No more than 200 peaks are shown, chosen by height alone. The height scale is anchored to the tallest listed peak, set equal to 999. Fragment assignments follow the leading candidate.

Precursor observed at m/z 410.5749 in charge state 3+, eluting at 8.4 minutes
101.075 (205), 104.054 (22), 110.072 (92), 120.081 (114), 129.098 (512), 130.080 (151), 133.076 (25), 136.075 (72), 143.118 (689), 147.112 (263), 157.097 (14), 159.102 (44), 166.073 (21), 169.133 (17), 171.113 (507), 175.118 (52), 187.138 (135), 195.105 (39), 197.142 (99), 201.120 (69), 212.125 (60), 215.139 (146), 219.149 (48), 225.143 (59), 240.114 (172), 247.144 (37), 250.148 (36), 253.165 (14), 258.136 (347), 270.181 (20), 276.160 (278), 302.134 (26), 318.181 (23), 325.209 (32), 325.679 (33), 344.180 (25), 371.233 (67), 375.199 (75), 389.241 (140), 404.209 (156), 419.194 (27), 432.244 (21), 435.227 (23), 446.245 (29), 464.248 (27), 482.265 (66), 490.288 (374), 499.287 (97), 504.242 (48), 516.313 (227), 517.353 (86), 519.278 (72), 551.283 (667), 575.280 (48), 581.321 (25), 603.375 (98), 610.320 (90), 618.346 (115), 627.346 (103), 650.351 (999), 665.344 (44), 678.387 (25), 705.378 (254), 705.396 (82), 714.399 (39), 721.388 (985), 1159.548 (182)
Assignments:
m/z 147.112: y1
m/z 276.160: y2
m/z 389.241: y3
m/z 490.288: y4
m/z 603.375: y5
m/z 371.233: b3
m/z 499.287: b4
m/z 250.148: b4^2+
m/z 627.346: b5
m/z 714.399: y6-NH3
m/z 482.265: b4-NH3
m/z 610.320: b5-NH3
Hits: {"KIEQQLTLEK": "99%"}
Backbone bonds with an ion: 7 of 9 | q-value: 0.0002 | Measured neutral mass: 1228.703 Da
Further peaks fit a co-eluting peptide: VAVFQEK (2+), giving b2 171.113, b3 270.181, y4 551.283, y5 650.351, y6 721.388

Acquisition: Digestion protease: trypsin.